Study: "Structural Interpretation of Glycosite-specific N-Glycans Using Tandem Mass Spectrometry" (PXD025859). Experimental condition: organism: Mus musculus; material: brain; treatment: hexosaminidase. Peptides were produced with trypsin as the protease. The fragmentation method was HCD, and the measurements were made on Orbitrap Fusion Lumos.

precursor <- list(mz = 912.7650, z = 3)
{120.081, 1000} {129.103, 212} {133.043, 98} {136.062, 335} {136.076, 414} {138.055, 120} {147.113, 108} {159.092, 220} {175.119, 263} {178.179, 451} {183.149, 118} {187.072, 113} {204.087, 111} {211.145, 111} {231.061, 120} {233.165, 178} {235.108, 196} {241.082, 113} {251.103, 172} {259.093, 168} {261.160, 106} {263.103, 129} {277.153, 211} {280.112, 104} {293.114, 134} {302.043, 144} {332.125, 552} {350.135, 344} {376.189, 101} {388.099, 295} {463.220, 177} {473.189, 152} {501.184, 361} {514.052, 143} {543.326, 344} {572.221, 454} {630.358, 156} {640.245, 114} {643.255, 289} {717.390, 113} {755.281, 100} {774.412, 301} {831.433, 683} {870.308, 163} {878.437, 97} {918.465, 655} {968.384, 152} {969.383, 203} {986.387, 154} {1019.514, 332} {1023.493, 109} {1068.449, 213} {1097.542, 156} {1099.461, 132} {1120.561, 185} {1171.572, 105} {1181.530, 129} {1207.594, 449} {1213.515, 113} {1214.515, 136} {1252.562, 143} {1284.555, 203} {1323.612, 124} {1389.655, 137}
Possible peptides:
1. DSFLYSTWLDDSVSTTSGGSSPGLTR, probability 0.90
PTMs: none
Elemental formula: C118H178N30O45
Monoisotopic mass: 2735.2562 Da
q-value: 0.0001
From protein: Rap1 GTPase-activating protein 1 (Rap1gap, A2ALS5)
Residues: 605-630
Species: Mus musculus
Order taken from the database: D1-F3, Y5-V13, P22-T25
Fragment ions:
* 175.119 = y1 +R
* 543.326 = y5
* 630.358 = y6 +S
* 717.390 = y7 +S
* 774.412 = y8 +G
* 831.433 = y9 +G
* 918.465 = y10 +S
* 1019.514 = y11 +T
* 1120.561 = y12 +T
* 1207.594 = y13 +S
* 350.135 = b3 +DSF
* 463.220 = b4 +L
* 332.125 = b3-H2O
* 231.061 = int. DD
* 233.165 = int. FL-CO
* 235.108 = int. SF
* 251.103 = int. YS
* 261.160 = int. FL
* 277.153 = int. LY
* 120.081 = imm F
* 136.076 = imm Y
* 159.092 = imm W